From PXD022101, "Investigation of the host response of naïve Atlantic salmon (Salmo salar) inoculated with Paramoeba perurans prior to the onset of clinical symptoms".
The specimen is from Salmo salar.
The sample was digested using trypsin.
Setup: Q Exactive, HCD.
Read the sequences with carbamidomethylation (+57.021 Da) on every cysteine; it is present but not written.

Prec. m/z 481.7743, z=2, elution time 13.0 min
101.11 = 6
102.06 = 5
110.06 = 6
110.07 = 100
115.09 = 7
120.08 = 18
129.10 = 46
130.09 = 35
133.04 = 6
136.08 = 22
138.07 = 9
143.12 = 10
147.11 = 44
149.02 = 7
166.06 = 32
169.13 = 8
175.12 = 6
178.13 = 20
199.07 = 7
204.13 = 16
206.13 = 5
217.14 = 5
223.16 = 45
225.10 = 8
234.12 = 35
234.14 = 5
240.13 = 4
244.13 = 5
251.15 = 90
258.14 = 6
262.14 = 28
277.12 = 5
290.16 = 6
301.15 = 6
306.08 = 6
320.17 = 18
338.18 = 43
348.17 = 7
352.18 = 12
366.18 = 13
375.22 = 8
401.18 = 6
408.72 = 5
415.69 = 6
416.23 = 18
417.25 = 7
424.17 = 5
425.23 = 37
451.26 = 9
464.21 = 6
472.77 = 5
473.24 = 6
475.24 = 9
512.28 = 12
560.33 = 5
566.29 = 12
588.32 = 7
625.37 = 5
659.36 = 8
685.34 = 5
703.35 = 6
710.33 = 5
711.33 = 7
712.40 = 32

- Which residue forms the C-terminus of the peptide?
  K, that is, lysine.

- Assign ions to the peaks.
  147.11 is y1 +K; 262.14 is y2 +D; 375.22 is y3 +L; 512.28 is y4 +H; 625.37 is y5 +L; 712.40 is y6 +S; 425.23 is y7^2 +H; 251.15 is b2 +LH; 338.18 is b3 +S; 451.26 is b4 +L; 588.32 is b5 +H; 408.72 is b7^2 +LD; 129.10 is y1-18; 130.09 is y1-17; 244.13 is y2-18; 416.23 is y7-18^2; 320.17 is b3-18; 223.16 is a2; 560.33 is a5; 472.77 is prec-18^2; 225.10 is int(HS); 366.18 is int(HLD); 475.24 is int(HSLH); 101.11 is imm. K; 110.07 is imm. H

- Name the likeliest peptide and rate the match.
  {"LHSLHLDK": "almost certain"}

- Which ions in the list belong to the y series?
  y1, y2, y3, y4, y5, y6 and y7.

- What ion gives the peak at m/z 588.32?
  At m/z 588.32: b5, corresponding to the first 5 residues (LHSLH), charge 1+.